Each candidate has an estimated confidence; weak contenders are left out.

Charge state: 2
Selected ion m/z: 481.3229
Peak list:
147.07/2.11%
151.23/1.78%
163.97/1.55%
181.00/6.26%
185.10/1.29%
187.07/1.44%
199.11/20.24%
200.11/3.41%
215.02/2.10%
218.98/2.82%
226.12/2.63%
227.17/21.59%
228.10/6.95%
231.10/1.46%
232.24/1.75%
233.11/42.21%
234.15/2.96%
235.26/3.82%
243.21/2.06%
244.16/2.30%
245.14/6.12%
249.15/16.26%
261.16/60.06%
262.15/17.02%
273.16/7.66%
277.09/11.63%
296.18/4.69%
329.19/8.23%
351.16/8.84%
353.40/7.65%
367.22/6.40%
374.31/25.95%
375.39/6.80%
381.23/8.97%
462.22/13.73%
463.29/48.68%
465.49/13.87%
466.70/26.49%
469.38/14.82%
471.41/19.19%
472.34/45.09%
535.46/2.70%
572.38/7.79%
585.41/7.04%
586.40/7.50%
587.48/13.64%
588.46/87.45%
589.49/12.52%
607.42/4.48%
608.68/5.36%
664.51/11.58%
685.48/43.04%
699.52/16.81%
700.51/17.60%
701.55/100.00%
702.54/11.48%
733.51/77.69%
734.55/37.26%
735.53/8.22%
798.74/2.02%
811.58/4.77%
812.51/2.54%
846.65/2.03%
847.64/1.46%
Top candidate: FIIPQIVK(+4.03) 90%
Theoretical neutral mass: 960.6310 Da; Error: +0.3 ppm; Matched intensity: 43%; Protein match: L-lactate dehydrogenase B chain (LDHB, P07195); Taxon: Homo sapiens
What each peak is:
151.23	y1
588.46	y5
701.55	y6
261.16	b2
374.31	b3
471.41	b4
811.58	b7
232.24	y2-H2O
243.21	b2-H2O
244.16	b2-NH3
233.11	a2
472.34	precursor-H2O++
375.39	b3 13C
589.49	y5 13C
702.54	y6 13C
812.51	b7 13C

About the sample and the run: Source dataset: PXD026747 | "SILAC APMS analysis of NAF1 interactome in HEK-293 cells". The specimen is from Homo sapiens. The sample: strain: Flp-In T-REx 293; material: cells; time: 3 h induction. The digest was prepared with trypsin. Instrument of acquisition: LTQ Orbitrap Elite. Fragments were measured at unit resolution, so match them within 0.5 m/z.